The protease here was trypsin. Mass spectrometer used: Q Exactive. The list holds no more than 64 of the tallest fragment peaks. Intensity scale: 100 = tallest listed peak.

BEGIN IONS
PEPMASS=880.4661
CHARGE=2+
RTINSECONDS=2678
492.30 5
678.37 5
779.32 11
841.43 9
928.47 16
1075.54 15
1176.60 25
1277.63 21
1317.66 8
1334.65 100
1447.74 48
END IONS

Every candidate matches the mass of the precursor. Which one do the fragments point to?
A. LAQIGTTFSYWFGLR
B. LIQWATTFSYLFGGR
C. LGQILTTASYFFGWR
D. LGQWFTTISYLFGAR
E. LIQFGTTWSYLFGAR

Option A: LAQIGTTFSYWFGLR.

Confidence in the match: very high, 99%
Peak identities: 492.30 [y4], 678.37 [y5], 841.43 [y6], 928.47 [y7], 1075.54 [y8], 1176.60 [y9], 1277.63 [y10], 1334.65 [y11], 1447.74 [y12]